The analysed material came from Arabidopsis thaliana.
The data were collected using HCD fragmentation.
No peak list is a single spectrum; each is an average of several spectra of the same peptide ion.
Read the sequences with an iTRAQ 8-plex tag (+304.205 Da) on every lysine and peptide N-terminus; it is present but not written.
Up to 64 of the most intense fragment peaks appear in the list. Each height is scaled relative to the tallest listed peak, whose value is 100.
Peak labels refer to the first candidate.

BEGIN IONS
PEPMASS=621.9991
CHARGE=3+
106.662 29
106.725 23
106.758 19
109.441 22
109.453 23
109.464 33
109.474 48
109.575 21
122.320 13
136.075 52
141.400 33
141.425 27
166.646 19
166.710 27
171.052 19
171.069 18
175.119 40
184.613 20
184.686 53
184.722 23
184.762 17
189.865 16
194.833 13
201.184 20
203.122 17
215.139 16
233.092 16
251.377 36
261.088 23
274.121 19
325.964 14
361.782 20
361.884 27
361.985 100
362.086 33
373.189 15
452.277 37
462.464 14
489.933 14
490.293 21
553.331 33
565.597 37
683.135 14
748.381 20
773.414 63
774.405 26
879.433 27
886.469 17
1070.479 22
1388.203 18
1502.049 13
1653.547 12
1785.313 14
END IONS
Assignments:
136.075 → Y immonium
175.119 → y_1
452.277 → b_1
490.293 → y_4
553.331 → b_2
748.381 → y_6
773.414 → b_4
774.405 → b_4 13C
879.433 → y_7
886.469 → b_5
First choice: FTYGLVMEEITTR
Estimated probability: 99%
Modifications: only the fixed ones; Calculated mass: 1862.9755 Da; Share of listed intensity explained: 25%; Bond coverage: 8 of 12; Protein: Protein TOC75-3, chloroplastic (TOC75-3, Q9STE8); Protein positions: 579-591; Organism: Arabidopsis thaliana